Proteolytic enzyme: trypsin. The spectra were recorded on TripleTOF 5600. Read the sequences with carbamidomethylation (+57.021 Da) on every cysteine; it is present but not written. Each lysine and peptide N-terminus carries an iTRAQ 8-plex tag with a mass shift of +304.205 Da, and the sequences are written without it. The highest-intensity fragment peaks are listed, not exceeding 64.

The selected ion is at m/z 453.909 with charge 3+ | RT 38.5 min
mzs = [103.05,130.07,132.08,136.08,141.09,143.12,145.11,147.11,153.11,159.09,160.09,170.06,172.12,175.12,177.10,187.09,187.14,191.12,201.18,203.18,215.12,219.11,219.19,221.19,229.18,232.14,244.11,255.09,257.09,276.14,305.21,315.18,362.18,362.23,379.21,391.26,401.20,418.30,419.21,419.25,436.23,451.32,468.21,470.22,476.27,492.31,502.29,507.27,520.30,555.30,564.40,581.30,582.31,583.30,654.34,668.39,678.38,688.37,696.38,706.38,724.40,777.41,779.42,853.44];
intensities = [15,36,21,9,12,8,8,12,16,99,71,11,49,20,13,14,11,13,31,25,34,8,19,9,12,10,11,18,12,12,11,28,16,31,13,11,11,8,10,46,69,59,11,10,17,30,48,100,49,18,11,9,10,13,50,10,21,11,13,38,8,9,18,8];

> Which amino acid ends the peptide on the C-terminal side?
Arginine, symbol R.

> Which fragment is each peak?
y_1 +R 175.12 | y_2 +G 232.14 | y_3 +F 379.21 | y_4 +G 436.23 | y_5 +A 507.27 | y_6 +F 654.34 | b_1 +G 362.23 | b_2 +G 419.25 | b_3 +T 520.30 | b_4 +W 706.38 | b_5 +F 853.44 | y_2-NH3 215.12 | y_3-NH3 362.18 | y_4-NH3 419.21 | b_3-H2O 502.29 | b_4-H2O 688.37 | a_2 391.26 | a_3 492.31 | FA-CO internal 191.12 | FA internal 219.11 | FAG internal 276.14 | Imm-W 159.09 | whole tag 305.21

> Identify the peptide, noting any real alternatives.
GGTWFAGFGR (confidence 0.99)

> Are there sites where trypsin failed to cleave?
There are none.